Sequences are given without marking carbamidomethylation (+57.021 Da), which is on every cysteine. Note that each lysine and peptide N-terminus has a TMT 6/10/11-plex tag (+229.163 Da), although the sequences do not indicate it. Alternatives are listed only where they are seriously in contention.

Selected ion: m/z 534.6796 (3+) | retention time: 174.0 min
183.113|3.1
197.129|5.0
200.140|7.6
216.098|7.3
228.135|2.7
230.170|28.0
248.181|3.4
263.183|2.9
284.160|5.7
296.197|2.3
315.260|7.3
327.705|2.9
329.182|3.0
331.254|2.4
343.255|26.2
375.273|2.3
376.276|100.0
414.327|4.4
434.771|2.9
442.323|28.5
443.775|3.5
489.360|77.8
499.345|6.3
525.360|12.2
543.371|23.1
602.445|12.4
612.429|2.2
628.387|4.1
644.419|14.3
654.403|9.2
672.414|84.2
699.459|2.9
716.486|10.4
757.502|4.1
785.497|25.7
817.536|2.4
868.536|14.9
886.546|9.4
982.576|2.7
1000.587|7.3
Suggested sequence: LVTELTNLIK [99%]
Mods: only the fixed ones
Molecular formula: C68[13C]8H134N14[15N]2O20
Theoretical neutral mass: 1601.0169 Da
Explained intensity: 92%
Bonds covered: 9 of 9
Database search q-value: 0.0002
Source protein: Structural maintenance of chromosomes protein 5 (SMC5, Q8IY18)
Residues: 749-758
Observed mass: 1601.017 Da
Order not fixed by the main ion series: none
Ions assigned:
- 200.14: NL-CO internal
- 216.10: TN internal
- 228.14: NL internal
- 230.17: whole tag
- 315.26: a1
- 329.18: LTN internal
- 343.26: b1
- 376.28: y1
- 414.33: a2
- 442.32: b2
- 489.36: y2
- 525.36: b3-H2O
- 543.37: b3
- 602.45: y3
- 644.42: a4
- 654.40: b4-H2O
- 672.41: b4
- 699.46: y4-NH3
- 716.49: y4
- 757.50: a5
- 785.50: b5
- 817.54: y5
- 868.54: b6-H2O
- 886.55: b6
- 982.58: b7-H2O
- 1000.59: b7

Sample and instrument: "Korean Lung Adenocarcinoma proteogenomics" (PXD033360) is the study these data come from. Sample: Homo sapiens. Experimental condition: material: lung tissue; clinical group: never-smoker lung adenocarcinoma without EGFR or ALK alteration; extract: tryptic peptides, high-pH reversed-phase fraction, global proteome; fraction: 24. The proteins were cleaved with trypsin. MS2 spectra: HCD, acquired on Q Exactive.